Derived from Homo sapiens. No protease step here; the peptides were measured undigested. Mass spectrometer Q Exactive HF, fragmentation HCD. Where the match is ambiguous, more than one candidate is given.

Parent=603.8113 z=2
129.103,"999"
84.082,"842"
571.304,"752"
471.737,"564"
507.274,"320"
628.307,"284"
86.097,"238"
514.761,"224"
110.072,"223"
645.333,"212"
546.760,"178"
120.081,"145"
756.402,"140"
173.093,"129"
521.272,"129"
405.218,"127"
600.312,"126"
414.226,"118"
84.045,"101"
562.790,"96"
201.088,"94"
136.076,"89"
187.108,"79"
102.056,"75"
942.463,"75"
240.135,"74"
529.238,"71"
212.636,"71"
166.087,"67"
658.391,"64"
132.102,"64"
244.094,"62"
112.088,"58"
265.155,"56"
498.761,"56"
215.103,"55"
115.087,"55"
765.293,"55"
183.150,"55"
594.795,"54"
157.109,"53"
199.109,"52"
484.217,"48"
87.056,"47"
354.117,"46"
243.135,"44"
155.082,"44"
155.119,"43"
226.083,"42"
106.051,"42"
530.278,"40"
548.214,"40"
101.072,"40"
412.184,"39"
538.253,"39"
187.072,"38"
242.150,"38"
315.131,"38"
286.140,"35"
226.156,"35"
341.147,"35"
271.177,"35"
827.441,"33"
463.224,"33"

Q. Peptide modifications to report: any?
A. None.

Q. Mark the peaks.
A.
166.09  y1
265.16  y2
529.24  b4
628.31  b5
756.40  b6
827.44  b7
414.23  b7(2+)
942.46  b8
471.74  b8(2+)
521.27  b9(2+)
405.22  b7-18(2+)
463.22  b8-17(2+)
600.31  a5
286.14  ADV internal
84.05  immonium E-18
84.08  immonium K-17
87.06  immonium N
102.06  immonium E
112.09  immonium R-17
120.08  immonium F

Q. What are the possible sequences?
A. REENVKADVF (confidence 0.99)

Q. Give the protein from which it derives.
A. Cullin-associated NEDD8-dissociated protein 2 (CAND2, O75155), residues 388 to 397 (not unique: other genes encoding it, 1).

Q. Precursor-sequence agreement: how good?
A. Error +3.3 ppm vs. calculated m/z 603.8093.

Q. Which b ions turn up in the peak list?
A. b4, b5, b6, b7, b8 and b9.